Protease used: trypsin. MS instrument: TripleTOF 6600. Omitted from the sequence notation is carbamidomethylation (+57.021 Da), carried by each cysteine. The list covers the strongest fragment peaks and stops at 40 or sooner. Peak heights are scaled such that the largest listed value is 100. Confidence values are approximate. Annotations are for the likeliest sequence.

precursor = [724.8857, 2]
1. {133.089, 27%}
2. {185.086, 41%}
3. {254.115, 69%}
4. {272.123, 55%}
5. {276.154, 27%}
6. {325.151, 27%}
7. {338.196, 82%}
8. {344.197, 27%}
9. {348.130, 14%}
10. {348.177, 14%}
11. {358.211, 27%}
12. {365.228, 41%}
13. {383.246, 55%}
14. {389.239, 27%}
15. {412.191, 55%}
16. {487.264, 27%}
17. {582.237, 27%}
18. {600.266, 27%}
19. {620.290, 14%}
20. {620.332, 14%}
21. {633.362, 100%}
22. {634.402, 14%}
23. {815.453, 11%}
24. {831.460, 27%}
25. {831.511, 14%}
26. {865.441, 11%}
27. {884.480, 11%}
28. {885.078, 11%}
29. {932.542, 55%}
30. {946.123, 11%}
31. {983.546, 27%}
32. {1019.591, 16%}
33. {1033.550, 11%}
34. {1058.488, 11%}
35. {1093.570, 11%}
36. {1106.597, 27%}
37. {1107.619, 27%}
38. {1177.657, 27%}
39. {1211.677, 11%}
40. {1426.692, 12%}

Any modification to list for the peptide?
Yes. What should be reported: acetylation on the N-terminus.

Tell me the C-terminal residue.
Lysine, written K.

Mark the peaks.
276.154 (y2 +EK) | 389.239 (y3 +L) | 633.362 (y5 +PF) | 831.511 (y7 +VV) | 932.542 (y8 +T) | 1019.591 (y9 +S) | 1106.597 (y10 +S) | 1177.657 (y11 +A) | 272.123 (b3 +[+42.0106]-AAS) | 254.115 (b3-H2O) | 325.151 (b4-H2O) | 412.191 (b5-H2O) | 600.266 (b7-H2O) | 344.197 (VPF internal) | 358.211 (PFL internal)

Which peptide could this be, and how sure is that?
[+42.0106]-AASASSTVVPFLEK
Posterior probability: 0.99